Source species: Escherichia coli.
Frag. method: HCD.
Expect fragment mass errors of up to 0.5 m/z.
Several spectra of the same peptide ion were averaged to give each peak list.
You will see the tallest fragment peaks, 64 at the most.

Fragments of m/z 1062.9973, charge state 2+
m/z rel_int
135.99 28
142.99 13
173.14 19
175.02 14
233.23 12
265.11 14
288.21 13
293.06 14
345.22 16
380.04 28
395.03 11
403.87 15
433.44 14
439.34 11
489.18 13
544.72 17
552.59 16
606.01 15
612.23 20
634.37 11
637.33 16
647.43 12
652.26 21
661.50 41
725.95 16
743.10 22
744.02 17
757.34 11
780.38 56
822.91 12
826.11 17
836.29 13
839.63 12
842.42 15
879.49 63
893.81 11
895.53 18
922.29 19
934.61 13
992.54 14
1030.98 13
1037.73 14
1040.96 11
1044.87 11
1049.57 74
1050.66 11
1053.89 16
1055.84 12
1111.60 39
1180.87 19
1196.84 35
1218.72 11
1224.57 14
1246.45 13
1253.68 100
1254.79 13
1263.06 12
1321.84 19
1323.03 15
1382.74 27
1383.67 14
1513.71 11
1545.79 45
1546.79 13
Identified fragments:
175.02 y1 +R
489.18 y5
652.26 y6 +Y
780.38 y8 +GA
879.49 y9 +V
992.54 y10 +I
1049.57 y11 +G
1196.84 y12 +F
1253.68 y13 +G
1382.74 y14 +E
1545.79 y15 +Y
288.21 b3 +SIS
634.37 y6-18
173.14 a2
1053.89 prec-18^2+
135.99 Imm-Y
1050.66 y11 isotope
1254.79 y13 isotope
1383.67 y14 isotope
1546.79 y15 isotope
Peptide call: SISYEYEGFGIVGAYGAADR, probability 0.99
Formula: C96H137N23O32; Calculated monoisotopic mass: 2123.9800 Da; Matched intensity: 46%; Cleavages seen: 12 of 19; Protein match: Outer membrane porin F (ompF, P02931); Position in protein: 199-218; Order taken from the database: S1-S3, Y4-E5, G13-A14, G16-D19